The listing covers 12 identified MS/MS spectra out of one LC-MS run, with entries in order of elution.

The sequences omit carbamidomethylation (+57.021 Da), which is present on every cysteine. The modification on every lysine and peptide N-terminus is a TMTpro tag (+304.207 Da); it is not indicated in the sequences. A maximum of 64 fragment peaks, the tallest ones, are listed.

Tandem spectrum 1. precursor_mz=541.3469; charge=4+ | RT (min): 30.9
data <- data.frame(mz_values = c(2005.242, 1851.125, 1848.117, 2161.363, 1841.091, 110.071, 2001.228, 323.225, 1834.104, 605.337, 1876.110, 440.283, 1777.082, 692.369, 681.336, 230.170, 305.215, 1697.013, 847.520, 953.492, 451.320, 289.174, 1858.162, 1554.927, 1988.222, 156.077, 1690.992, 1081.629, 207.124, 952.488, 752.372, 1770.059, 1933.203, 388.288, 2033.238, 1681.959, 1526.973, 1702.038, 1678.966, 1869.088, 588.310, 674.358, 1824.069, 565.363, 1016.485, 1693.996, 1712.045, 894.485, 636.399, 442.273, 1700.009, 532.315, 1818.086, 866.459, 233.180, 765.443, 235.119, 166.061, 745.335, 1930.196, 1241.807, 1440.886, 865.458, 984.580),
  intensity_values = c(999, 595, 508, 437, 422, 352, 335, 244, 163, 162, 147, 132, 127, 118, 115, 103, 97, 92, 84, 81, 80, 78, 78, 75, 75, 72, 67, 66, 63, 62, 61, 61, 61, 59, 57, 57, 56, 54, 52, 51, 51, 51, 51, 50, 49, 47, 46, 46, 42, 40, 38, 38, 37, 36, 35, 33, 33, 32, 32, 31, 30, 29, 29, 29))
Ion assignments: y1 +K 451.320, y2 +N 565.363, y3 +A 636.399, y4 +E 765.443, y5 +E 894.485, b5 1526.973, b7 +AN 1712.045, b7-H2O 2+ 847.520, intact tag 305.215
Potential peptides:
1) KKVEEANK (prob. 90%)
Molecular formula: C72[13C]28H172N16[15N]8O26
Source protein: Disabled homolog 2 (Dab2, O88797)
Neutral mass: 2161.358 Da

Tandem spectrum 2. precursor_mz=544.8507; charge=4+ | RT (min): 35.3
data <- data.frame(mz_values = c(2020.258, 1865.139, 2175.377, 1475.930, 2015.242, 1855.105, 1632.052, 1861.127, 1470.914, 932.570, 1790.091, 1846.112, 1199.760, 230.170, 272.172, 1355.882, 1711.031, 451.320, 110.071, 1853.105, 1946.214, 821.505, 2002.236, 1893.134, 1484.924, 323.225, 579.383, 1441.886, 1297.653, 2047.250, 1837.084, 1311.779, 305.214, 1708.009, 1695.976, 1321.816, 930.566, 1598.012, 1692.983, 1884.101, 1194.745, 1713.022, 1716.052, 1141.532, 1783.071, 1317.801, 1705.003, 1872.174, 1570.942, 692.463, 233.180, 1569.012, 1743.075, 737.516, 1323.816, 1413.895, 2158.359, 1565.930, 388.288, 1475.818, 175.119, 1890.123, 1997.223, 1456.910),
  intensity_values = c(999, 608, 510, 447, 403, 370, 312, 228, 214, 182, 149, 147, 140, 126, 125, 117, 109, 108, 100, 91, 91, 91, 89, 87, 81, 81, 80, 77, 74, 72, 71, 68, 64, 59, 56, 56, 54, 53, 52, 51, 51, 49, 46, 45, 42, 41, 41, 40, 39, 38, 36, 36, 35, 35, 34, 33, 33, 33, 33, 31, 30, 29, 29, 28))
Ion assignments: y1 +K 451.320, y2 +Q 579.383, y3 +L 692.463, y4 +E 821.505, b1 +K 737.516, b4 +KAD 1355.882, b5 +E 1484.924, b6 +L 1598.012, intact tag 305.214
Potential peptides:
1) KKADELQK (prob. 90%)
Molecular formula: C73[13C]28H174N16[15N]8O26
Source protein: Nucleobindin-2 (Nucb2, Q9JI85)
Neutral mass: 2175.374 Da

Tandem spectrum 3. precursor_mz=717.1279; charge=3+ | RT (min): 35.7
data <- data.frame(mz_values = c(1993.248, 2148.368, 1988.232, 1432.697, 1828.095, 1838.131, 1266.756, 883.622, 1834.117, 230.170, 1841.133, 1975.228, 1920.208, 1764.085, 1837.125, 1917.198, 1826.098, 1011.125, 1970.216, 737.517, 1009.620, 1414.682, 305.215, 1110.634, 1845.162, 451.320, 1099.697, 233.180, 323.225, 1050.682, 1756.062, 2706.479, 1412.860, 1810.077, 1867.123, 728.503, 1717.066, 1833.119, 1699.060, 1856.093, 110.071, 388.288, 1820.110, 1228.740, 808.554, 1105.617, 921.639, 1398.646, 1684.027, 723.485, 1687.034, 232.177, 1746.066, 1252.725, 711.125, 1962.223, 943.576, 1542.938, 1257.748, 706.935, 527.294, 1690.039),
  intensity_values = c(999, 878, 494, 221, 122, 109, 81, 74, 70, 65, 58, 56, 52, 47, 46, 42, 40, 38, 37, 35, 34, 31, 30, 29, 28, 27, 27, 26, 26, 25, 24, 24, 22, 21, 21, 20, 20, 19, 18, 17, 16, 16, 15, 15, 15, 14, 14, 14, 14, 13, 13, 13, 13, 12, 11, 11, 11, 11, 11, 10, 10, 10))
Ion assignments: y1 +K 451.320, y2 +K 883.622, y4 +TD 1099.697, y5 +E 1228.740, y7 +AL 1412.860, y7 2+ 706.935, b1 +K 737.517, b2 +A 808.554, b3 +L 921.639, b4 +E 1050.682, b6 +TD 1266.756, b7 +K 1699.060, parent-H2O 3+ 711.125, intact tag 305.215
Potential peptides:
1) KALETDKK (prob. 90%)
Molecular formula: C72[13C]28H173N15[15N]8O26
Source protein: Exocyst complex component 3 (Exoc3, Q62825)
Neutral mass: 2148.362 Da

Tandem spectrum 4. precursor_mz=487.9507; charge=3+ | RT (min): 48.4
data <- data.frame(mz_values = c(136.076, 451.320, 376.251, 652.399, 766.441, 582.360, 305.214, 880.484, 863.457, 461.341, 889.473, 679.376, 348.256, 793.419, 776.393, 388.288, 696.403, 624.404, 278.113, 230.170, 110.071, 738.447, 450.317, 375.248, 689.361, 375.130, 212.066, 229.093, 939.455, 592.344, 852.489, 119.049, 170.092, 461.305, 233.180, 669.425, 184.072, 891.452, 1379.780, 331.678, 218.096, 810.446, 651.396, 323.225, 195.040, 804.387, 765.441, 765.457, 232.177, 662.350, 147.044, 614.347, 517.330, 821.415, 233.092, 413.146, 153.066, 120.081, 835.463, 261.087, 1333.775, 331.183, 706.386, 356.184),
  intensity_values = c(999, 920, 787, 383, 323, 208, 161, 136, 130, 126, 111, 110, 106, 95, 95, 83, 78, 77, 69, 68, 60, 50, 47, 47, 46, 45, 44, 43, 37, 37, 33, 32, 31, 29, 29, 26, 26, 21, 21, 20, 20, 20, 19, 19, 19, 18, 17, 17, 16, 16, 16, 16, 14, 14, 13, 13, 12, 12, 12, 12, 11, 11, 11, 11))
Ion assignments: y1 +K 451.320, y2 +M 582.360, y3 +N 696.403, y4 +N 810.446, b1 +A 376.251, b3 +IY 652.399, b4 +N 766.441, b5 +N 880.484, y3-NH3 679.376, y4-NH3 793.419, b5-NH3 863.457, a1 348.256, a2 461.341, a3 624.404, a4 738.447, a5 852.489, NN internal 229.093, YN internal 278.113, imm(Y) 136.076, intact tag 305.214
Potential peptides:
1) AIYNNMK (prob. 99%)
Molecular formula: C53[13C]14H110N12[15N]4O17S
Neutral mass: 1460.830 Da

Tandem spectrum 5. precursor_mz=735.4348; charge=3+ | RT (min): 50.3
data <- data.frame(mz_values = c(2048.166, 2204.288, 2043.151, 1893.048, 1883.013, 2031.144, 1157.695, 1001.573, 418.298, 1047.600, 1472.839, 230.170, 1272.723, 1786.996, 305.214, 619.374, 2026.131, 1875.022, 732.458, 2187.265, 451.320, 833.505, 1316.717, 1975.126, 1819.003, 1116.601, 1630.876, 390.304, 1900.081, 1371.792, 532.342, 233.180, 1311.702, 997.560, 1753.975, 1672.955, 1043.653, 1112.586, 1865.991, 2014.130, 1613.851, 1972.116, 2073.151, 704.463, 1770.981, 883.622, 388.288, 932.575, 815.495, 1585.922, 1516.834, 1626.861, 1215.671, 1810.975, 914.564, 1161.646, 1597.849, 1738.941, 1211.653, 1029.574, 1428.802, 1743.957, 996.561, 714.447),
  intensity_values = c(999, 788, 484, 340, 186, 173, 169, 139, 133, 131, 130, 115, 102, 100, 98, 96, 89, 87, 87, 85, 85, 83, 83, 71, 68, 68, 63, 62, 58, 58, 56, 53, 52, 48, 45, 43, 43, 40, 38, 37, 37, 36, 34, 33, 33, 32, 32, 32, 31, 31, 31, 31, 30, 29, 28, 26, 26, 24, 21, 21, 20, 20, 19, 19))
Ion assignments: y1 +K 451.320, y2 +K 883.622, y3 +C 1043.653, y4 +N 1157.695, y5 +D 1272.723, y6 +V 1371.792, y7 +T 1472.839, y8 +I 1585.922, y9 +S 1672.955, y10 +N 1786.996, b1 +I 418.298, b2 +N 532.342, b3 +S 619.374, b4 +I 732.458, b5 +T 833.505, b6 +V 932.575, b7 +D 1047.600, b8 +N 1161.646, b10 +CK 1753.975, b4-H2O 714.447, b5-H2O 815.495, b6-H2O 914.564, a1 390.304, a4 704.463, parent 2204.288, intact tag 305.214
Potential peptides:
1) INSITVDNCKK (prob. 99%)
Molecular formula: C77[13C]21H169N19[15N]6O28S
Source protein: Adenylyl cyclase-associated protein 1 (Cap1, Q08163)
Neutral mass: 2203.283 Da

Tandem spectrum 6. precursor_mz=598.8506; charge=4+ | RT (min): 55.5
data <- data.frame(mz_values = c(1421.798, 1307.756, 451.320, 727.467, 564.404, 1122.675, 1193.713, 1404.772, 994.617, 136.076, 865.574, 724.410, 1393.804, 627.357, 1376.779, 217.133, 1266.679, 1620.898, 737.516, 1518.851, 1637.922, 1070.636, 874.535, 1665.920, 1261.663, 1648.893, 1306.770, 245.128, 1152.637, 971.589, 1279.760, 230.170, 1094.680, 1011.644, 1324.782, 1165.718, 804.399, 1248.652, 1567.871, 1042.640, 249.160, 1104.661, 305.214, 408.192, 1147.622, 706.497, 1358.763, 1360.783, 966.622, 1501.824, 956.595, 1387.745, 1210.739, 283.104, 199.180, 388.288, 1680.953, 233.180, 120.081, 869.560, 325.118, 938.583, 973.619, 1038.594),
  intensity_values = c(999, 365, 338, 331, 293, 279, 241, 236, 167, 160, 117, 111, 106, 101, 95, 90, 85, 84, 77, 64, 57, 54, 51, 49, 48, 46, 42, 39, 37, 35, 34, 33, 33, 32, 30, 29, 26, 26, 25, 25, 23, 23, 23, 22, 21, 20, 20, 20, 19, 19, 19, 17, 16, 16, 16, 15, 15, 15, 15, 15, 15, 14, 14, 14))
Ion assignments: y1 +K 451.320, y2 +I 564.404, y3 +Y 727.467, y4 +F 874.535, y5 +P 971.589, b1 +K 737.516, b2 +Q 865.574, b3 +E 994.617, b4 +Q 1122.675, b5 +A 1193.713, b6 +N 1307.756, b7 +N 1421.798, b8 +P 1518.851, b9 +F 1665.920, b4-H2O 1104.661, b7-NH3 1404.772, b8-NH3 1501.824, b9-NH3 1648.893, a3 966.622, a4 1094.680, a5 1165.718, a6 1279.760, a7 1393.804, a9 1637.922, PF-CO internal 217.133, PF internal 245.128, PFY internal 408.192, imm(F) 120.081, imm(Y) 136.076, intact tag 305.214
Potential peptides:
1) KQEQANNPFYIK (prob. 99%)
Molecular formula: C91[13C]21H177N21[15N]6O29
Source protein: AP-3 complex subunit delta-1 (Ap3d1, F7F0K5)
Neutral mass: 2391.373 Da

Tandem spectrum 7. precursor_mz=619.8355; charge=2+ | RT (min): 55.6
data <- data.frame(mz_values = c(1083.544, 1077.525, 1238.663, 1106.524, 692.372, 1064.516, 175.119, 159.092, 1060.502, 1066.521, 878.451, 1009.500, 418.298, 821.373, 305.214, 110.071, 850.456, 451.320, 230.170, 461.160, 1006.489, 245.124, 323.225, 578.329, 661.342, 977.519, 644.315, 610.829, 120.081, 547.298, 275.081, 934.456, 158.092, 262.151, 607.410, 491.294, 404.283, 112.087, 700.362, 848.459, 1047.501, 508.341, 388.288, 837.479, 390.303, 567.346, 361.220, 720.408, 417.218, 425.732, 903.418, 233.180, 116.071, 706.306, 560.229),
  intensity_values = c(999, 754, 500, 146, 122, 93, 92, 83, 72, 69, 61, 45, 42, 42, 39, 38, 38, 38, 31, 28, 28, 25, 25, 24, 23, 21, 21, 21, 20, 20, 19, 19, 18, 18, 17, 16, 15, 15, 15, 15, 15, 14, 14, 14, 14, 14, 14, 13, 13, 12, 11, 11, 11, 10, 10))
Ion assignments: y1 +R 175.119, y2 +S 262.151, y3 +V 361.220, y4 +W 547.298, y5 +N 661.342, y6 +C 821.373, b1 +L 418.298, b2 +C 578.329, b3 +N 692.372, b4 +W 878.451, b5 +V 977.519, y1-NH3 158.092, y2-NH3 245.124, y5-NH3 644.315, a1 390.303, a4 850.456, parent-H2O 2+ 610.829, parent 1238.663, imm(R-NH3) 112.087, imm(W) 159.092, intact tag 305.214
Potential peptides:
1) LCNWVSR (prob. 99%)
Molecular formula: C48[13C]7H88N14[15N]2O14S
Neutral mass: 1237.656 Da

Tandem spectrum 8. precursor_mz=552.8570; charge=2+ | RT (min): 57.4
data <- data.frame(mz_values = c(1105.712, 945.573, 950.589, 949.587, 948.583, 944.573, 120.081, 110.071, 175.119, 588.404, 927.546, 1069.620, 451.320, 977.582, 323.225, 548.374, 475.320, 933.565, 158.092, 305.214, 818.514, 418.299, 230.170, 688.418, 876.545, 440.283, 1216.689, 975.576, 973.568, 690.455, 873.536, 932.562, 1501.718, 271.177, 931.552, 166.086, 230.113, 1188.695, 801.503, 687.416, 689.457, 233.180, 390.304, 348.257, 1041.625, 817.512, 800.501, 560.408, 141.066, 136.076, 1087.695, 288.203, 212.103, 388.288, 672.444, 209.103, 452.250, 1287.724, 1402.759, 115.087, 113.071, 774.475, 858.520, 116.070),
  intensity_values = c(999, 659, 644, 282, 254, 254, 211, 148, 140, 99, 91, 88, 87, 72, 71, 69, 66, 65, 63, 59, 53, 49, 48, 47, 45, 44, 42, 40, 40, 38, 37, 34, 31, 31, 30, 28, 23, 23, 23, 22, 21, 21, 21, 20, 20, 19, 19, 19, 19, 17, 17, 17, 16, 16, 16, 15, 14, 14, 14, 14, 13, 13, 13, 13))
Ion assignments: y1 +R 175.119, y2 +L 288.203, y6 687.416, b1 +L 418.299, b2 +G 475.320, b3 +I 588.404, b4 +T 689.457, b5 +Q 817.512, y1-NH3 158.092, y2-NH3 271.177, a1 390.304, a3 560.408, intact tag 305.214
Potential peptides:
1) LGITQLR (prob. 90%)
Molecular formula: C43[13C]7H90N12[15N]2O13
Neutral mass: 1103.699 Da

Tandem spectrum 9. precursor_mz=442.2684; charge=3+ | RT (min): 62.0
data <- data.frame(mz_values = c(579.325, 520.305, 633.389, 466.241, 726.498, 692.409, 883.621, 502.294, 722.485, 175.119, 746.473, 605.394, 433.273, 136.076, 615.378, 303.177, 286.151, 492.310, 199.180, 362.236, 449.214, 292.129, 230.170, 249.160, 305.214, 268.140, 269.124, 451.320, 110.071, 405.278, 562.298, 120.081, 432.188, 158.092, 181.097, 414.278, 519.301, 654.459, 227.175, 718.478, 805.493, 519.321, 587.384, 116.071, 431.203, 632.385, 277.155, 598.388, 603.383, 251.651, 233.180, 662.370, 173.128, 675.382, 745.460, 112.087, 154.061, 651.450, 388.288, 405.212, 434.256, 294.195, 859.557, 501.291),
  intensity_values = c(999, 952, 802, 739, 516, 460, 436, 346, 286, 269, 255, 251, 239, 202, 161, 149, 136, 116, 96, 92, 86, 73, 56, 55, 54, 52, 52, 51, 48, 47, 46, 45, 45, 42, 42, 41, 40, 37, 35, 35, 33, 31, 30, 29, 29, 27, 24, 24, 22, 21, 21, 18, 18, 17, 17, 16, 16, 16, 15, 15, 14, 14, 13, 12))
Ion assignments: y1 +R 175.119, y2 +Q 303.177, y3 +Y 466.241, y4 +L 579.325, y5 +L 692.409, y6 +L 805.493, b1 +G 362.236, b2 +A 433.273, b3 +S 520.305, b4 +L 633.389, b5 +L 746.473, b6 +L 859.557, y1-NH3 158.092, y2-NH3 286.151, y3-NH3 449.214, y4-NH3 562.298, y5-NH3 675.382, b3-H2O 502.294, b4-H2O 615.378, a2 405.278, a3 492.310, a4 605.394, a5 718.478, LL-CO internal 199.180, LL internal 227.175, LY-CO internal 249.160, LY internal 277.155, YQ internal 292.129, LYQ internal 405.212, imm(R-NH3) 112.087, imm(Y) 136.076, intact tag 305.214
Potential peptides:
1) GASLLLYQR (prob. 99%)
Molecular formula: C54[13C]7H102N14[15N]2O16
Neutral mass: 1323.783 Da

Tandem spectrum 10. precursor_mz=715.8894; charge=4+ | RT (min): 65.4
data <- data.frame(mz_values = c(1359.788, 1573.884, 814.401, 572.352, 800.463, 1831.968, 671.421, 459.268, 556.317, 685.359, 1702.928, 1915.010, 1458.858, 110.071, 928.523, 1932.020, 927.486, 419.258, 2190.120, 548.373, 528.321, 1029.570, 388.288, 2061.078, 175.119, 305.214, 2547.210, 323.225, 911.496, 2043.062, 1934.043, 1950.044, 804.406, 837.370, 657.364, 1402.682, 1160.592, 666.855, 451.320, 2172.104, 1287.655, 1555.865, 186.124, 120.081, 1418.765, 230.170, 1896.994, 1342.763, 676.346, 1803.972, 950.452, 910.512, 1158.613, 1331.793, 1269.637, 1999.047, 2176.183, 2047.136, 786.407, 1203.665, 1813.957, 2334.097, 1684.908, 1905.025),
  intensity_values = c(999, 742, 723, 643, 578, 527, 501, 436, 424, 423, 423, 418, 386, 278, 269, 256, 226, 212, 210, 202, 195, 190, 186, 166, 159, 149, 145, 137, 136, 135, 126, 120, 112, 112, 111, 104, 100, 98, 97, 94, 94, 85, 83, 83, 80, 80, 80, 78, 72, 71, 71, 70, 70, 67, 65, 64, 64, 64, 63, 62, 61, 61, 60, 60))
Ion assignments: y1 +R 175.119, y4 +GNL 459.268, y5 +L 572.352, y6 +V 671.421, y7 +E 800.463, y8 +Q 928.523, y9 +T 1029.570, y10 +E 1158.613, y11 +E 1287.655, y12 +D 1402.682, y14 +KV 1934.043, y15 +L 2047.136, y16 +E 2176.183, b1 +N 419.258, b2 +H 556.317, b3 +E 685.359, b4 +E 814.401, b5 +L 927.486, b6 +K 1359.788, b7 +V 1458.858, b8 +D 1573.884, b9 +E 1702.928, b10 +E 1831.968, b12 +TQ 2061.078, b13 +E 2190.120, y8-H2O 910.512, y8-NH3 911.496, y11-H2O 1269.637, b6-NH3 1342.763, b8-H2O 1555.865, b9-H2O 1684.908, b10-H2O 1813.957, b11-H2O 1915.010, b12-H2O 2043.062, b13-H2O 2172.104, a2 528.321, a3 657.364, a4 786.407, a6 1331.793, a10 1803.972, imm(H) 110.071, intact tag 305.214
Potential peptides:
1) NHEELKVDEETQEVLGNLR (prob. 99%)
Molecular formula: C110[13C]14H204N30[15N]4O42
Source protein: 45 kDa calcium-binding protein (Sdf4, Q91ZS3)
Neutral mass: 2859.528 Da

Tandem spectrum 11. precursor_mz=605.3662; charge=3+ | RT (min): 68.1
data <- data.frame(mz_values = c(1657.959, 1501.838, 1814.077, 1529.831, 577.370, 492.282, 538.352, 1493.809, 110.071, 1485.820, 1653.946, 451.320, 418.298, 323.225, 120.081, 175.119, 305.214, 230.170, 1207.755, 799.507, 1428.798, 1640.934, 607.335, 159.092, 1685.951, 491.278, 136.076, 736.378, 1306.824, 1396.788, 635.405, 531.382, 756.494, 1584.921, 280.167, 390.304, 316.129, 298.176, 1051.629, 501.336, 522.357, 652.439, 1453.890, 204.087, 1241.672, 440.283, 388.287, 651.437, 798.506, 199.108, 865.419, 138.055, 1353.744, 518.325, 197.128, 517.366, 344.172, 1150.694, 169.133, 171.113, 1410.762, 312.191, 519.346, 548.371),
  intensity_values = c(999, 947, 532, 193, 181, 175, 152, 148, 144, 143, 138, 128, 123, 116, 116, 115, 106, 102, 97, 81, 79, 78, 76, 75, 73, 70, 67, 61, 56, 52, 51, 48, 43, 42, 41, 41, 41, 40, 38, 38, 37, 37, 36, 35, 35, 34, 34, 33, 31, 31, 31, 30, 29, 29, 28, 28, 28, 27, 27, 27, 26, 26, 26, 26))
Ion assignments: y1 +R 175.119, y4 +VFW 607.335, y5 +E 736.378, y6 +E 865.419, y8 +VK 1396.788, b1 +L 418.298, b2 +V 517.366, b5 +KEE 1207.755, b6 +V 1306.824, b7 +F 1453.890, y2-NH3 344.172, a1 390.304, parent 1814.077, imm(F) 120.081, imm(W) 159.092, intact tag 305.214
Potential peptides:
1) LVKEEVFWR (prob. 90%)
Molecular formula: C74[13C]14H138N16[15N]4O20
Source protein: Synapse-associated protein 1 (Syap1, A6K2N4)
Neutral mass: 1813.077 Da

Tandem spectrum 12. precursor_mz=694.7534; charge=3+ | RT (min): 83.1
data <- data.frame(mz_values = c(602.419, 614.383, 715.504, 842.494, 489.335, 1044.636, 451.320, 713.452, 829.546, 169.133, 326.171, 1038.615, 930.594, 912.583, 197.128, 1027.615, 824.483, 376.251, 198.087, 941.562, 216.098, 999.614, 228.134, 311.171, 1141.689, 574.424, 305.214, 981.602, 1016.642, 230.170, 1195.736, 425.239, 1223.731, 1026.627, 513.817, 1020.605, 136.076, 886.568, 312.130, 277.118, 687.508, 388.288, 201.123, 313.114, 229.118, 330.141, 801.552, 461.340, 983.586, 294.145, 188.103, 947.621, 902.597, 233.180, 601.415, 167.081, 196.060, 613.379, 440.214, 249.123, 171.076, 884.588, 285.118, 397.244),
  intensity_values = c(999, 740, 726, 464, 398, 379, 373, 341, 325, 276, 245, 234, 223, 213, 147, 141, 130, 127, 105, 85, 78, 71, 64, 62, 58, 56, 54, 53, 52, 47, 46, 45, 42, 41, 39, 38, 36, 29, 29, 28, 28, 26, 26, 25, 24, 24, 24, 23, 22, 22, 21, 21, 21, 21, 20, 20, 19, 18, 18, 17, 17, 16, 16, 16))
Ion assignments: y1 +K 451.320, y2 +Y 614.383, y3 +V 713.452, y4 +E 842.494, y5 +V 941.562, y6 +P 1038.615, b1 +A 376.251, b2 +L 489.335, b3 +I 602.419, b4 +I 715.504, b5 +N 829.546, b6 +T 930.594, b7 +N 1044.636, b8 +P 1141.689, y4-H2O 824.483, y6-H2O 1020.605, b6-H2O 912.583, b7-H2O 1026.627, b7-NH3 1027.615, b9-NH3 1223.731, a2 461.340, a3 574.424, a4 687.508, a5 801.552, a6 902.597, a7 1016.642, PV-CO internal 169.133, NT-CO internal 188.103, PV internal 197.128, NT-H2O internal 198.087, VE-CO internal 201.123, NT internal 216.098, IN internal 228.134, VE internal 229.118, NPV internal 311.171, NTN-H2O internal 312.130, PVE internal 326.171, NTN internal 330.141, PVEV internal 425.239, NPVE internal 440.214, imm(Y) 136.076, intact tag 305.214
Potential peptides:
1) ALIINTNPVEVYK (prob. 99%)
Molecular formula: C84[13C]14H162N18[15N]4O26
Source protein: IQ motif containing GTPase activating protein 2 (Iqgap2, A0A8I6AM38)
Neutral mass: 2081.238 Da

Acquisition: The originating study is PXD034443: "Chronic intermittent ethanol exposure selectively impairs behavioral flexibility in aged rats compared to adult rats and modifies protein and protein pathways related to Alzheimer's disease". Sample from Rattus norvegicus. Conditions of this sample: material: hippocampus; time: young adult (8 weeks old at start); tmt mix: ethanol gavage and water gavage rats; fraction: 14. Proteins were subjected to digestion with trypsin. Acquired on Q Exactive HF.